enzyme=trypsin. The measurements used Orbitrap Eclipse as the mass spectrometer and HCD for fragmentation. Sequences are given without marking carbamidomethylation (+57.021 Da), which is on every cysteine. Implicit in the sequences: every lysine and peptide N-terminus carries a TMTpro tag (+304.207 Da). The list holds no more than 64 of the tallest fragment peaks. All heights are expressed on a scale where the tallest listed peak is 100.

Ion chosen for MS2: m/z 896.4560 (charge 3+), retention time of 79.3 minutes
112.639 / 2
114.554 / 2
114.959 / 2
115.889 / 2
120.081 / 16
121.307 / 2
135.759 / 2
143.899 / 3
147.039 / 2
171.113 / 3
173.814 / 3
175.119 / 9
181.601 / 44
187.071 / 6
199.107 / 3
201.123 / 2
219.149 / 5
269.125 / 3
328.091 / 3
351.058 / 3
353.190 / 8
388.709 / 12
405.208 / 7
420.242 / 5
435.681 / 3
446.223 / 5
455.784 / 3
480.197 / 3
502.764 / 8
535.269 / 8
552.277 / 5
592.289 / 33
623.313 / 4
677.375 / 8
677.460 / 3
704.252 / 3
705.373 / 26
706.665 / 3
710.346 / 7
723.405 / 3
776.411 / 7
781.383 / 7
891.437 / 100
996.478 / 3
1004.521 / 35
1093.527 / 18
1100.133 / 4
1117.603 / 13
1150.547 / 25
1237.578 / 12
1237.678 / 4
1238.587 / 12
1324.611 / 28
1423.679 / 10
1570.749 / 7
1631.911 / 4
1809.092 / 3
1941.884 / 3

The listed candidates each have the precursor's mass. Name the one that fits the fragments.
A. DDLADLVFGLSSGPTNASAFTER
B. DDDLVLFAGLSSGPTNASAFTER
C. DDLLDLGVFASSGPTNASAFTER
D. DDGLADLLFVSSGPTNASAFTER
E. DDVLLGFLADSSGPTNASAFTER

Choose D, DDGLADLLFVSSGPTNASAFTER. Compare the matched b and y ions: 13 for A, 13 for B, 13 for C, 21 for D and 13 for E.

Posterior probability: 0.99
Matched peaks: {"b(6)": 891.437, "b(7)": 1004.521, "b(3)": 592.289, "y(13)": 1324.611, "b(4)": 705.373, "y(11)": 1150.547, "y(10)": 1093.527, "imm F": 120.081, "b(8)": 1117.603, "y(12) M+1": 1238.587, "y(12)": 1237.578, "y(14)": 1423.679, "y(1)": 175.119, "a(4)": 677.375, "b(2)": 535.269, "b(5)": 776.411, "y(7)": 781.383, "y(6)": 710.346, "y(15)": 1570.749, "y(3)": 405.208, "int AD": 187.071, "b(1)": 420.242, "y(4)": 552.277, "y(5)": 623.313, "int PT": 199.107, "y(9)": 996.478, "int GL": 171.113}